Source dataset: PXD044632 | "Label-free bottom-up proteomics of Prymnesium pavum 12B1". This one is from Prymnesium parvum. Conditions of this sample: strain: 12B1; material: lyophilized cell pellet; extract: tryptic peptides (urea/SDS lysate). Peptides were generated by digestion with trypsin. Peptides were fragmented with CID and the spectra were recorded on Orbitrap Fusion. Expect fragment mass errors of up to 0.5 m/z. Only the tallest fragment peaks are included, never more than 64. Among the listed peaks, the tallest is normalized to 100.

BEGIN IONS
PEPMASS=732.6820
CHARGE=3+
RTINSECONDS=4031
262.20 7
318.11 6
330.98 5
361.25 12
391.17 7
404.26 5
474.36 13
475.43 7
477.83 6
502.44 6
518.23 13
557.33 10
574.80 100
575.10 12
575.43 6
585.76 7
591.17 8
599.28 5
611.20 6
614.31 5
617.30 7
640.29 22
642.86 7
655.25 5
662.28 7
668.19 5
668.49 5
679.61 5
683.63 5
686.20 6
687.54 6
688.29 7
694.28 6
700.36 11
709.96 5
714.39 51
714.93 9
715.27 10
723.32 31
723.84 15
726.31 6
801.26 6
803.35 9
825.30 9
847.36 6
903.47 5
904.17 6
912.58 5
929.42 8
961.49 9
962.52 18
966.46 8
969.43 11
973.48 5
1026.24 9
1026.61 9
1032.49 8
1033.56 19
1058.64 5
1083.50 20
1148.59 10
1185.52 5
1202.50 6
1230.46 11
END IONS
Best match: GNRPSQVGGIFGGGSYAAESER (almost certain, 99%)
PTMs: none
Formula: C92H142N30O33
Calculated monoisotopic mass: 2195.0356 Da
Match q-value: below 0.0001
Organism: Prymnesium parvum
Observed mass: 2195.024 Da
Order not shown by the fragments: G1-Q6, V7-I10, A18-E19, S20-R22
Labelled peaks: b(6) 640.29, y(11) 1083.50, y(9) 969.43, y(12) 1230.46, b(11)²⁺ 557.33, y(7) 825.30, y(10) 1026.61, b(17)²⁺ 803.35, b(10) 966.46, y(5) 591.17, y(6) 662.28, b(14)²⁺ 642.86, b(12)²⁺ 585.76, y(3) 391.17, b(19)²⁺ 903.47, b(13)²⁺ 614.31